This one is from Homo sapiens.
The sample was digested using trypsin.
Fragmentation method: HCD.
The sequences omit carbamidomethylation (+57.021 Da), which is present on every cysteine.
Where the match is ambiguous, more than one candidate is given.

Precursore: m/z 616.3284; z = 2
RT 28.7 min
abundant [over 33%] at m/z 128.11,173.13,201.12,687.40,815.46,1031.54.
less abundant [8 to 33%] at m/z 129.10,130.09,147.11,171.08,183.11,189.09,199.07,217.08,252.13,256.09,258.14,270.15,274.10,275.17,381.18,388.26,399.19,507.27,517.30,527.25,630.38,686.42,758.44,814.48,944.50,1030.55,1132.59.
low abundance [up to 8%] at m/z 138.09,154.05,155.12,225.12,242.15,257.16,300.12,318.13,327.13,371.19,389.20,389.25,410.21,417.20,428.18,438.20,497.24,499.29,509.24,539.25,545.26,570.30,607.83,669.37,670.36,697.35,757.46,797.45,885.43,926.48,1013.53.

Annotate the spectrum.
147.11 (y1), 275.17 (y2), 388.26 (y3), 517.30 (y4), 630.38 (y5), 687.40 (y6), 758.44 (y7), 815.46 (y8), 944.50 (y9), 1031.54 (y10), 1132.59 (y11), 201.12 (b2), 417.20 (b4), 545.26 (b6), 129.10 (y1-18), 130.09 (y1-17), 257.16 (y2-18), 258.14 (y2-17), 499.29 (y4-18), 1013.53 (y10-18), 507.27 (y10-18^2+), 183.11 (b2-18), 270.15 (b3-18), 399.19 (b4-18), 527.25 (b6-18), 697.35 (b8-18), 173.13 (a2), 389.20 (a4), 171.08 (TS-18 internal), 189.09 (TS internal), 199.07 (SE-18 internal), 217.08 (SE internal), 242.15 (LQ internal), 256.09 (SEG-18 internal), 274.10 (SEG internal), 300.12 (TSE-18 internal), 318.13 (TSE internal), 371.19 (Q(+0.98)LQ internal)

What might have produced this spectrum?
- VTSEGAGLQ(+0.98)LQK: 99%

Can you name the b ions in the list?
b2, b4 and b6.

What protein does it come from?
Lysosomal alpha-glucosidase (GAA, P10253), residues 892 to 903.

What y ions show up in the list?
y1, y2, y3, y4, y5, y6, y7, y8, y9, y10 and y11.